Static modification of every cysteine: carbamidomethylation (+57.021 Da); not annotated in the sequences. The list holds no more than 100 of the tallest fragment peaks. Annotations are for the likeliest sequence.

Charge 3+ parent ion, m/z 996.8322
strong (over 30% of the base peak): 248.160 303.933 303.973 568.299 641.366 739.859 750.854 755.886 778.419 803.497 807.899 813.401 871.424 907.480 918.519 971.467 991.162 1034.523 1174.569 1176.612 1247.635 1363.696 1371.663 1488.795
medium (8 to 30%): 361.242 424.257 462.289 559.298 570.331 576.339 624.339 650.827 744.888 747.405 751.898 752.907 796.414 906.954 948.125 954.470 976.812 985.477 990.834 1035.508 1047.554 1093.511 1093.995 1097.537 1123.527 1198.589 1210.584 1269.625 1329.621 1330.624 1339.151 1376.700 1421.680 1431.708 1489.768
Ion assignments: y2 248.160, y3 361.242, y4 462.289, y5 576.339, y7 803.497, y8 918.519, y9 1047.554, y10 1176.612, y11 1247.635, y11++ 624.339, y13 1488.795, y13++ 744.888, y14++ 813.401, y20++ 1174.569, b5 570.331, b6 641.366, b7 778.419, b9 1034.523, b10++ 568.299, b12 1363.696, b13++ 750.854, b15++ 871.424, b16++ 906.954, b17++ 971.467, b19++ 1093.511, b25++ 1421.680, y5-NH3 559.298, y19-NH3++ 1097.537, y23-H2O++ 1329.621, b4-NH3 424.257, b21-NH3++ 1198.589, precursor-H2O+++ 990.834, precursor-NH3+++ 991.162
Top hit: KALQEAHQQTLDDLQAEEDKVNTLTK and a sodium ion in place of a proton (+21.982 Da), position not fixed by the fragments
Confidence in the match: probable, 90%
Alternative assignments: none in contention
Precursor neutral mass: 2987.475 Da

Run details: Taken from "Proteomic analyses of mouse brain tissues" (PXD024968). The sample analysed here came from Mus musculus. The study examines brain proteome changes in a creatine transporter (Slc6a8) knockout mouse model of creatine transporter deficiency and the effect of intranasal dodecyl creatine ester treatment. Label-free proteomics was done on cortex, hippocampus, cerebellum, brain stem and muscle from wild-type, vehicle-treated knockout and treated knockout mice (8 per group). This run set holds vehicle-treated knockout and wild-type mice. Enzyme used for proteolysis: trypsin. The peptide ions were fragmented by HCD; the mass spectrometer was Q Exactive HF.